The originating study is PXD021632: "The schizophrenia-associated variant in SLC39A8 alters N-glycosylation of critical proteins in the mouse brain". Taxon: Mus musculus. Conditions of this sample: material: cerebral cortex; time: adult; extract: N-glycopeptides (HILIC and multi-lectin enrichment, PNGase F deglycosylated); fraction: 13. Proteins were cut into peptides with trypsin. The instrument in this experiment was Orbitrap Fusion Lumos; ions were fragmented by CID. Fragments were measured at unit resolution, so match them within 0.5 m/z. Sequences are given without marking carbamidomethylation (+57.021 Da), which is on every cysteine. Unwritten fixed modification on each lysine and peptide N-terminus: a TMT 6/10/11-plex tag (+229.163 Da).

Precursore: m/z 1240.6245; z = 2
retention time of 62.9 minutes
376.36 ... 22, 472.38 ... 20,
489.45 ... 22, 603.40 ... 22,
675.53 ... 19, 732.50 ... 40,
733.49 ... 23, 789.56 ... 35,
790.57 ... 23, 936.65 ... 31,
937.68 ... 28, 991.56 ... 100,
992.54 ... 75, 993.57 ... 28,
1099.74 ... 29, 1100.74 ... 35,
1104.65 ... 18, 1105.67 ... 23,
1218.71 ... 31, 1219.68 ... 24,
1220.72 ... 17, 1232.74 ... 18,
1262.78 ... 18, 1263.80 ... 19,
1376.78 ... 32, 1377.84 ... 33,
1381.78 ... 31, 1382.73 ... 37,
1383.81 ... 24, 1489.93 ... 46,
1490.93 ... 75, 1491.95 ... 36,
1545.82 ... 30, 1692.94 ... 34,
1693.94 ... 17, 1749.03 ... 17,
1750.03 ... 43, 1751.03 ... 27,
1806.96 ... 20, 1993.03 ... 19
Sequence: ELMEGSDLNYYFNWIK, probability 0.99
Elemental formula: C110[13C]8H172N22[15N]2O32S
Mass error: -6.2 ppm
Matched intensity: 57%
Bond coverage: 12 of 15
Protein's organism: Mus musculus
Measured neutral mass: 2479.234 Da
Order not fixed by the main ion series: E1-L2, G5-D7
Marked peaks: 376.36: y1, 472.38: b2, 489.45: y2, 603.40: b3, 675.53: y3, 732.50: b4, 733.49: b4+i, 789.56: y4, 790.57: y4+i, 936.65: y5, 991.56: b7, 992.54: b7+i, 1099.74: y6, 1104.65: b8, 1218.71: b9, 1219.68: b9+i, 1262.78: y7, 1376.78: y8, 1377.84: y8+i, 1381.78: b10, 1489.93: y9, 1749.03: y12